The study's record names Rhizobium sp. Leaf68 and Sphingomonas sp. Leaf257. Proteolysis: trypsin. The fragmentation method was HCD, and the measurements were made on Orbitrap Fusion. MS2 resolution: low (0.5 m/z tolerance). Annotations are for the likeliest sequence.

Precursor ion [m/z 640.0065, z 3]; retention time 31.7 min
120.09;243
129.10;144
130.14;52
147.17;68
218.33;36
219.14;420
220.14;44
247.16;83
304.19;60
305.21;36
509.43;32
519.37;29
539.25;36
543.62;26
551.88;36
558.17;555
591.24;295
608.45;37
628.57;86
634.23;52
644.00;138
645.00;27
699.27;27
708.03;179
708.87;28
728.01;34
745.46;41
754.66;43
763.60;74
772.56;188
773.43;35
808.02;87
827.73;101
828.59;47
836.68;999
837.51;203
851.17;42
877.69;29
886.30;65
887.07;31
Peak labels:
  147.17 y1 +K
  218.33 y2 +A
  519.37 y5 +LTS
  745.46 y7 +PE
  608.45 y11++
  644.00 y12++ +A
  708.03 y13++ +K
  772.56 y14++ +E
  836.68 y16++ +GA
  558.17 y16+++
  591.24 y17+++ +V
  247.16 b2 +FV
  304.19 b3 +G
  851.17 b16++
  129.10 y1-H2O
  827.73 y16-H2O++
  219.14 a2
  634.23 precursor-H2O+++
  120.09 imm. F
Sequence: FVGAEKAENARPELTSAK [secure, 99%]
Modified residues: none
Calculated monoisotopic mass: 1916.9956 Da
Explained intensity: 77%
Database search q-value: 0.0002
Precursor neutral mass: 1916.998 Da